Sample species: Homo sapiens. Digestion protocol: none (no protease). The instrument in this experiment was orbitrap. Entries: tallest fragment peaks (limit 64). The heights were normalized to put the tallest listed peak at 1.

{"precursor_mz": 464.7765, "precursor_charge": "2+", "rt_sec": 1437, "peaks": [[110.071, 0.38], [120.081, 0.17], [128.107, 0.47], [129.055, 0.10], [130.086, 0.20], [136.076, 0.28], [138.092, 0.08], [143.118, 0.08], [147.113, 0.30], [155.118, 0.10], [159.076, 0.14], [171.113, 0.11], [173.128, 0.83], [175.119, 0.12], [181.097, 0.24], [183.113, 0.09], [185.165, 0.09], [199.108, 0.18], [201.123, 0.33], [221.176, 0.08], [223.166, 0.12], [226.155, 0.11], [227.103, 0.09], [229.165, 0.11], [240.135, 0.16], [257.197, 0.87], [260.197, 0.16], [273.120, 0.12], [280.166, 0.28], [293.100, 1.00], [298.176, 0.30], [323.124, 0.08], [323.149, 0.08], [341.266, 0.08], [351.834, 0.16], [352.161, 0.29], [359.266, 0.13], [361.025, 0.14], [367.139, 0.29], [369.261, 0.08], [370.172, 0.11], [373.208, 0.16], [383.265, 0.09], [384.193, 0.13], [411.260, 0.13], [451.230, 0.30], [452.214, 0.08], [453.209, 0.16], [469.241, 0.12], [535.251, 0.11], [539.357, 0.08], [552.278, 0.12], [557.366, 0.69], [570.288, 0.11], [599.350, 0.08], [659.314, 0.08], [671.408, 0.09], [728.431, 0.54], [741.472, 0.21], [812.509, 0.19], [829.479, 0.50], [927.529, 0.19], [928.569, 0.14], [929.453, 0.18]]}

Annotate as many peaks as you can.
y1	147.113
y2	260.197
y3	359.266
y5	557.366
y6	671.408
y7	728.431
y8	829.479
b2	201.123
b5	469.241
b6	570.288
y1-NH3	130.086
y5-H2O	539.357
b2-H2O	183.113
b3-H2O	240.135
b5-H2O	451.230
b5-NH3	452.214
b6-H2O	552.278
a2	173.128
int. TGN	273.120
int. PTV-H2O	280.166
int. PTV	298.176
int. TGNP	370.172
int. PTVI	411.260

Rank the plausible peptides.
VTGNPTVIK
Certainty: confident

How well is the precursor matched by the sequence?
We calculate m/z 464.7767, so the error is -0.5 ppm.

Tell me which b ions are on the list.
b2, b5 and b6.

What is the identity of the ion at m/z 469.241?
The ion b5 accounts for m/z 469.241: the first 5 residues (VTGNP), charge 1+.

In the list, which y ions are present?
y1, y2, y3, y5, y6, y7 and y8.